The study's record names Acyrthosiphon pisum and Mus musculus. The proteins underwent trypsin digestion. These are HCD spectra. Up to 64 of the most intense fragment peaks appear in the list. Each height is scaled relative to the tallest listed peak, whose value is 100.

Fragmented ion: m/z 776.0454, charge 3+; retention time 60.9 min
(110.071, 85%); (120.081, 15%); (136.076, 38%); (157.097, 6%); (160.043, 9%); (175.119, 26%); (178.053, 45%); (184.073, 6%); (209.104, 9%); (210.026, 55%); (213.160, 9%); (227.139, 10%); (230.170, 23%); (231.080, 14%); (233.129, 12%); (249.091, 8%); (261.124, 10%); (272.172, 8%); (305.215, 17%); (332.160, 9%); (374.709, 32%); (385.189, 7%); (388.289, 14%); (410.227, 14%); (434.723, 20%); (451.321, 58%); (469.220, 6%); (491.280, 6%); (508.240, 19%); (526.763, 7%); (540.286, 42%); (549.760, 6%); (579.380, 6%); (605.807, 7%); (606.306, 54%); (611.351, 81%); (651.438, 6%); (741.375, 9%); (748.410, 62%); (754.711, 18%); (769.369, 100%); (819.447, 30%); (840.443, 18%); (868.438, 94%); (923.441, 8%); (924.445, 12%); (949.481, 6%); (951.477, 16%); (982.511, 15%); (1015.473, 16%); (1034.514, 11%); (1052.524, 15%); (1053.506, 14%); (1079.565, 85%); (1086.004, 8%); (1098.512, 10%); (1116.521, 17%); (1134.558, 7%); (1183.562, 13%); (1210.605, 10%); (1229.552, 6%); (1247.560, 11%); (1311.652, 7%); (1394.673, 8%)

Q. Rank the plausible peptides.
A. [TMTpro]-GEDYVM[Oxidation]TMPYAHC[Carbamidomethyl]K[TMTpro] (99%)

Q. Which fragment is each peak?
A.
110.071  imm(H)
136.076  imm(Y)
209.104  internal AH
231.080  internal M[Oxidation]T-H2O
233.129  internal PY-CO
249.091  internal M[Oxidation]T
261.124  internal PY
305.215  tag ion
332.160  internal PYA
374.709  y3++
410.227  y4++
451.321  y1+
469.220  internal PYAH
491.280  b2+
540.286  y6++
605.807  y7++
606.306  b3+
611.351  y2+
741.375  a4+
748.410  y3+
754.711  p-CH4SO+++
769.369  b4+
819.447  y4+
840.443  a5+
868.438  b5+
951.477  b6-CH4SO+
982.511  y5+
1015.473  b6+
1052.524  b7-CH4SO+
1079.565  y6+
1098.512  b7-H2O+
1116.521  b7+
1183.562  b8-CH4SO+
1210.605  y7+
1229.552  b8-H2O+
1247.560  b8+
1311.652  y8+